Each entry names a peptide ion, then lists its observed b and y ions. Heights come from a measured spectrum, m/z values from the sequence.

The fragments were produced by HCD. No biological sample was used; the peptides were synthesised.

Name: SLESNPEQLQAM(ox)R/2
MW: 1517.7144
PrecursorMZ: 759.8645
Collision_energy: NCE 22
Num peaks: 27
175.119 6 y1
201.123 19 b2
322.154 7 y2
330.166 19 b3
393.191 22 y3
417.198 8 b4
494.748 19 y8++
521.250 24 y4
531.241 23 b5
551.769 7 y9++
595.285 8 y10++
628.294 1 b6
634.334 18 y5
659.806 20 y11++
716.348 1 y12++
757.336 4 b7
762.393 11 y6
885.395 5 b8
891.435 5 y7
988.488 100 y8
998.479 7 b9
1102.531 12 y9
1126.537 5 b10
1189.563 16 y10
1197.575 1 b11
1318.606 5 y11
1344.610 1 b12

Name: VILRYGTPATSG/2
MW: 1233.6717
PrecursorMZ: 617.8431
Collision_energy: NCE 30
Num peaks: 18
163.071 55 y2
213.160 26 b2
264.119 29 y3
335.156 2 y4
402.242 4 b7++
432.209 41 y5
450.769 9 b8++
482.345 11 b4
486.287 5 b9++
533.257 3 y6
536.811 9 b10++
645.408 5 b5
702.430 9 b6
803.477 100 b7
909.442 5 y9
971.567 71 b9
1022.527 22 y10
1072.615 29 b10

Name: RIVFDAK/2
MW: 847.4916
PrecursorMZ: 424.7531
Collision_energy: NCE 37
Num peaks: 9
147.113 39 y1
218.150 40 y2
270.192 5 b2
333.177 2 y3
369.261 19 b3
480.245 1 y4
516.329 17 b4
631.356 100 b5
702.393 4 b6

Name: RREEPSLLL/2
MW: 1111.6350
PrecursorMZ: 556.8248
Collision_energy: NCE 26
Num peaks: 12
132.102 13 y1
245.186 17 y2
286.151 7 b4++
313.210 25 b2
378.193 9 b6++
434.735 35 b7++
442.252 17 b3
491.277 100 b8++
542.355 39 y5
571.295 42 b4
671.397 11 y6
868.464 9 b7

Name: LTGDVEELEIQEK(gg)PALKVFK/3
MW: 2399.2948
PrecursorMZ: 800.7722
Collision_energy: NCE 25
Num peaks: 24
197.128 2 y3++
215.139 27 b2
294.181 2 y2
387.187 9 b4
393.250 2 y3
401.763 1 y7++
486.256 5 b5
522.832 3 y8++
615.298 3 b6
651.382 3 y10++
707.924 5 y11++
772.446 8 y12++
802.519 14 y7
828.988 9 y13++
893.509 13 y14++
958.030 39 y15++
986.468 4 b9
1007.565 17 y16++
1044.656 3 y8
1065.078 8 y17++
1093.589 100 y18++
1144.113 29 y19++
1173.699 3 y9
1301.758 2 y10

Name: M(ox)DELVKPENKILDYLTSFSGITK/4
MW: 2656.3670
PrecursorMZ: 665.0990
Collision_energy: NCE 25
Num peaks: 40
147.113 7 y1
248.160 5 y2
263.070 13 b2
326.687 3 y6++
370.203 7 y7++
392.112 12 b3
418.266 7 y4
420.727 27 y8++
477.269 3 y9++
505.196 13 b4
505.298 28 y5
514.601 4 b13+++
568.955 9 b14+++
604.265 18 b5
606.650 23 b15+++
640.333 17 b16+++
642.679 5 y17+++
652.366 43 y6
657.342 12 b11++
669.343 3 b17+++
685.377 4 y18+++
713.884 7 b12++
718.400 2 y19+++
729.398 2 y13++
732.360 4 b6
739.398 68 y7
756.095 4 y20+++
771.398 9 b13++
793.445 6 y14++
799.109 6 y21+++
837.451 7 y22+++
840.446 100 y8
852.929 31 b14++
909.471 18 b15++
953.530 5 y9
958.455 2 b8
959.995 6 b16++
963.515 6 y17++
1003.511 2 b17++
1116.594 2 y10

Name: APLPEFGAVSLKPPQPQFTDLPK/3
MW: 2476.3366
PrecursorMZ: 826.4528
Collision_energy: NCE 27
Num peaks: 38
147.113 2 y1
169.097 47 b2
244.166 30 y2
282.181 28 b3
357.250 15 y3
379.234 2 b4
472.277 2 y4
473.256 3 y8++
508.277 6 b5
585.811 2 y10++
634.338 100 y11++
654.372 3 b13++
655.345 6 b6
698.385 8 y12++
712.366 3 b7
720.393 3 y6
754.927 5 y13++
766.927 5 b15++
783.404 9 b8
798.443 17 y14++
847.977 11 y15++
882.472 9 b9
883.496 10 y16++
912.007 24 y17++
945.504 18 y8
969.504 5 b10
985.541 28 y18++
1050.062 11 y19++
1061.054 7 b20++
1082.588 8 b11
1098.589 92 y20++
1117.596 3 b21++
1155.131 14 y21++
1170.615 11 y10
1210.683 9 b12
1267.668 56 y11
1395.763 3 y12
1595.879 2 y14

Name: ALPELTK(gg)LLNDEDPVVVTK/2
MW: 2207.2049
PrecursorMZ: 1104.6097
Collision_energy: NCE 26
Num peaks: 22
147.113 14 y1
248.160 58 y2
347.229 89 y3
411.224 13 b4
446.297 32 y4
524.308 28 b5
625.356 23 b6
642.419 100 y6
757.445 14 y7
842.959 9 y14++
867.493 25 b7
886.488 15 y8
980.578 45 b8
1001.515 25 y9
1012.549 47 y17++
1093.662 36 b9
1115.558 71 y10
1207.704 10 b10
1228.642 52 y11
1322.731 10 b11
1341.726 44 y12
1566.801 17 b13

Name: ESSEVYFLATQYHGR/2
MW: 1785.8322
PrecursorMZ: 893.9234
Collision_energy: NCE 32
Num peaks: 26
175.119 5 y1
217.082 26 b2
232.140 21 y2
304.114 14 b3
369.199 18 y3
433.157 31 b4
473.249 3 y8++
532.263 19 y4
546.783 4 y9++
628.315 8 y10++
660.321 18 y5
677.849 4 y11++
695.288 7 b6
761.369 51 y6
785.886 2 y13++
829.402 2 y14++
832.406 94 y7
842.357 4 b7
945.490 74 y8
955.441 3 b8
1026.478 1 b9
1092.558 87 y9
1255.622 100 y10
1354.690 20 y11
1483.733 3 y12
1570.765 2 y13

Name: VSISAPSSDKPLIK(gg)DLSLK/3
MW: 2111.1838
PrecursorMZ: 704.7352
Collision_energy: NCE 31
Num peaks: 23
147.113 3 y1
187.108 12 b2
260.197 3 y2
347.229 4 y3
387.224 3 b4
458.261 2 b5
460.313 6 y4
570.853 3 y9++
575.340 3 y5
634.900 4 y10++
692.414 1 y11++
735.930 4 y12++
779.446 8 y13++
817.478 5 y6
827.972 100 y14++
863.491 24 y15++
907.007 52 y16++
930.562 3 y7
963.549 16 y17++
1007.065 17 y18++
1043.646 1 y8
1140.699 18 y9
1268.794 3 y10

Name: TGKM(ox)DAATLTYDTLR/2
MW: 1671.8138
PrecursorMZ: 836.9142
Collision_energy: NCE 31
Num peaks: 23
159.076 2 b2
175.119 19 y1
287.171 46 b3
288.203 3 y2
389.251 47 y3
434.207 16 b4
504.278 12 y4
549.234 21 b5
620.271 21 b6
667.341 21 y5
691.308 20 b7
757.880 21 y13++
768.389 56 y6
786.390 12 y14++
792.356 7 b8
881.473 44 y7
905.440 6 b9
982.520 100 y8
1006.487 2 b10
1053.557 97 y9
1124.595 49 y10
1239.622 66 y11
1386.657 21 y12

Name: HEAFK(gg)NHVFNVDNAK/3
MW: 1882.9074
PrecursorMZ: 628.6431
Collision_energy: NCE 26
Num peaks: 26
147.113 19 y1
218.150 11 y2
267.109 46 b2
332.193 20 y3
338.146 9 b3
447.220 8 y4
485.214 5 b4
489.731 38 b7++
522.267 6 y9++
539.265 62 b8++
612.799 10 b9++
660.331 14 y6
669.821 11 b10++
700.357 9 y11++
719.355 13 b11++
773.892 21 y12++
776.868 32 b12++
807.400 70 y7
809.410 100 y13++
833.890 17 b13++
841.395 5 b6
869.408 25 b14++
873.932 65 y14++
906.468 26 y8
1043.527 8 y9
1157.570 6 y10

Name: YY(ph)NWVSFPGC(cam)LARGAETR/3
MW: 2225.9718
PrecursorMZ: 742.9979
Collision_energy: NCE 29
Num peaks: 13
175.119 3 y1
276.167 12 y2
407.100 20 b2
521.143 29 b3
594.301 28 y11++
667.835 17 y12++
707.223 9 b4
711.351 100 y13++
760.886 59 y14++
806.291 3 b5
853.925 23 y15++
910.947 36 y16++
1032.462 6 y17++